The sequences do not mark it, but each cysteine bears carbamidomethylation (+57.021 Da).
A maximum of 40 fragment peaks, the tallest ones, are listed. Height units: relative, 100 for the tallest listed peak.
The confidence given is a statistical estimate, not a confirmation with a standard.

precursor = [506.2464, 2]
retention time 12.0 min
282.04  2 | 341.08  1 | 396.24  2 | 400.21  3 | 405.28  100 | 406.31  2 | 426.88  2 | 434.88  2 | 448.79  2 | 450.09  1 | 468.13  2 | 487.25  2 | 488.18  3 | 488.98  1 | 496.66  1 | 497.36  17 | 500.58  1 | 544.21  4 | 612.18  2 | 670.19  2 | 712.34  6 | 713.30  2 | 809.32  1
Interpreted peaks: 282.04 is b3-H2O, 400.21 is y4, 405.28 is y9 2+, 468.13 is b5, 487.25 is y5, 497.36 is precursor-H2O 2+, 544.21 is y6, 612.18 is b7, 712.34 is y8, 713.30 is y8 isotope
Best match: DSPPAGSPAGR
P(correct): 0.99
Precursor error: +0.1 ppm
Explained intensity: 87%
Observed mass: 1010.478 Da

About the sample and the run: The fragmentation method was CID, and the measurements were made on Orbitrap Fusion ETD. MS2 resolution: low (0.5 m/z tolerance). Material: synthetic peptides.